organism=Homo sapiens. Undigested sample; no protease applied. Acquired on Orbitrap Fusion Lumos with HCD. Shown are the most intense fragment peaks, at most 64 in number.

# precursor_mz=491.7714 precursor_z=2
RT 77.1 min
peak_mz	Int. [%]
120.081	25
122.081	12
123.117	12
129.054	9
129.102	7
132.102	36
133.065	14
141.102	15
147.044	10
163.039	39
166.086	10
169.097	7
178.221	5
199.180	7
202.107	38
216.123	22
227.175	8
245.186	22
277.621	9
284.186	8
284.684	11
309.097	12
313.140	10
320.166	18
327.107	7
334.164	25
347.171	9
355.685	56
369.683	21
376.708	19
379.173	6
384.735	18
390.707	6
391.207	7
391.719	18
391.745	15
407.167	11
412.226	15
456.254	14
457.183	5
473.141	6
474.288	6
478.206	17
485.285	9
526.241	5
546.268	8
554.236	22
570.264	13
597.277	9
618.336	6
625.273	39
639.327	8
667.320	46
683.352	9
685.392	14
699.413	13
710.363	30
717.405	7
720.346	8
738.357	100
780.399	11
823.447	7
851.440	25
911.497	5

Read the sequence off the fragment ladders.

Precursor (2+) at m/z 491.7714: neutral mass 981.528 Da.

y series from the C-terminal end, starting value H2O + H+ (19.018):
y1 132.102: +113.084 = L/I
y2 245.186: +113.084 = L/I
y ion 699.413: +454.227 = a gap that this step does not resolve
y ion 911.497: +212.084 = maybe D + P; order not shown
From the final y ion to the whole peptide (MH+): 71.04 = A

Reading from the N-terminal end, the b series starts at a proton (1.007):
b2 169.097: +168.090 = maybe A + P; order not shown
b ion 478.206: +309.109 = a gap that this step does not resolve
b ion 625.273: +147.067 = F
b ion 738.357: +113.084 = L/I
b ion 851.440: +113.083 = L/I
Last b ion to MH+ minus water: 113.08 = L/I

The complement of y 911.497 lies 97.05 from b 169.097: P
The complement of y 699.413 lies 115.03 from b 169.097: D
The complement of y 699.413 lies 194.08 from b 478.206: maybe G + H; order not shown

These singly charged ions give only part of the sequence: APD{194.08}FLLL. Each L may be isoleucine.

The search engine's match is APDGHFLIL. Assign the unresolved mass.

- GH: calculated 194.080, observed 194.08
Whole peptide: calculated 981.528 Da, measured 981.528.

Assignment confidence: 99%
Fragment assignments: 120.081 [imm. F] | 132.102 [y1] | 141.102 [a2] | 169.097 [b2] | 227.175 [y2-H2O] | 245.186 [y2] | 313.140 [b6^2] | 369.683 [b7^2] | 407.167 [PDGH internal] | 456.254 [y8^2] | 457.183 [DGHF internal] | 478.206 [b5] | 554.236 [PDGHF internal] | 597.277 [a6] | 625.273 [b6] | 667.320 [PDGHFL internal] | 699.413 [y6] | 710.363 [a7] | 720.346 [b7-H2O] | 738.357 [b7] | 823.447 [a8] | 851.440 [b8] | 911.497 [y8]